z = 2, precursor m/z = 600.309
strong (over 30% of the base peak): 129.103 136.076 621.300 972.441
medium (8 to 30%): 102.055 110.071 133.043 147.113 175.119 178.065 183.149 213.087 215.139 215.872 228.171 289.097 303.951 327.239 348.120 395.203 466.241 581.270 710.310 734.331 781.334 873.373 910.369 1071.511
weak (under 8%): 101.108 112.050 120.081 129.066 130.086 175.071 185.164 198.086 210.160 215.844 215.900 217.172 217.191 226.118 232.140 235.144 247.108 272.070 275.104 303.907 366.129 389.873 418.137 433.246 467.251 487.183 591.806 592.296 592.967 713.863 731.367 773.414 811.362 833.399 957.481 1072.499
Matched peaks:
972.44,y8
136.08,Y immonium
466.24,y4
873.37,y7
581.27,y5
710.31,y6
1071.51,y9
102.06,E immonium
175.12,y1
395.20,y3
327.24,b3
228.17,b2
210.16,b2-H2O
101.11,a1
232.14,y2
Likeliest peptide: KVVYEN(deam)AYGR
Estimated probability: 99%
Formula: C54H82N14O17
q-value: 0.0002
Protein: Thioredoxin reductase 1, cytoplasmic (Txnrd1, Q9JMH6)
Position in protein: 238-247
Measured neutral mass: 1198.603 Da
Residues whose order the peaks leave open: none

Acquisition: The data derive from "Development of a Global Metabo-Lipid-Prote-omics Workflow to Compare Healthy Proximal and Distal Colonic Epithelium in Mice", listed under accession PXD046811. Origin (species): Mus musculus. Sample details: genotype: wild type; health: healthy. Digestion was done with trypsin. MS/MS on Q Exactive HF-X, fragmentation by HCD.